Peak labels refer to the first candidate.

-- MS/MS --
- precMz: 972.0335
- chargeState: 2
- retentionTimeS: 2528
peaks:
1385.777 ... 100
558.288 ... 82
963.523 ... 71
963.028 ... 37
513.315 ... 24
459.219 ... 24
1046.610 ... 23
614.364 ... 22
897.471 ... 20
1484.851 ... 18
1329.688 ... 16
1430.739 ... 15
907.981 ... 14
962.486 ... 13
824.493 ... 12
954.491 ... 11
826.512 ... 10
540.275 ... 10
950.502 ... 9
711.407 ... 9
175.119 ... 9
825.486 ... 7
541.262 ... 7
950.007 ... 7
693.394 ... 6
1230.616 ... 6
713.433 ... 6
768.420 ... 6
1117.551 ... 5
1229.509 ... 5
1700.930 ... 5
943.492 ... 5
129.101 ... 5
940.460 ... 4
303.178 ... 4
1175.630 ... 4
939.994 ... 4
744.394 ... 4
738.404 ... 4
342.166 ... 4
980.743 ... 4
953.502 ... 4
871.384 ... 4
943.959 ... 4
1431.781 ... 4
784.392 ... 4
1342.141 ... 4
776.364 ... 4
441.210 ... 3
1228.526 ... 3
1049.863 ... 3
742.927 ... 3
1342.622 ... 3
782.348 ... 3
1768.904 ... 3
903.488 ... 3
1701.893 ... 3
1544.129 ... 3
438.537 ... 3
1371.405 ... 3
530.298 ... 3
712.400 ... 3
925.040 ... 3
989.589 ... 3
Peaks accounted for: y1+ +R = 175.12, y2+ +Q = 303.18, y4+ +PI = 513.32, y5+ +T = 614.36, y6+ +V = 713.43, y7+ +L = 826.51, y8+ +Y = 989.59, y9+ +G = 1046.61, y10+ +E = 1175.63, y12+ +PL = 1385.78, y12++ = 693.39, y13+ +V = 1484.85, y13++ = 742.93, y15+ +TD = 1700.93, y16++ +N = 907.98, b4+ = 459.22, b5+ +V = 558.29, b7+ +PL = 768.42, b8+ +E = 897.47, b9+ +G = 954.49, b10+ +Y = 1117.55, b11+ +L = 1230.62, b12+ +V = 1329.69, b13+ +T = 1430.74, b4-H2O+ = 441.21, b5-H2O+ = 540.28, b5-NH3+ = 541.26, parent-H2O++ = 963.03, parent-NH3++ = 963.52
Putative peptide: KNTDVPLEGYLVTPIQR - 99%
PTMs: none
Molecular formula: C87H143N23O27
Monoisotopic mass: 1942.0524 Da
Explained intensity: 78%
Bond coverage: 13 of 16
Precursor neutral mass: 1942.052 Da
Order not shown by the fragments: T3-D4, P6-L7, P14-I15

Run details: Spectra were acquired by HCD fragmentation. The sample consists of synthetic peptides.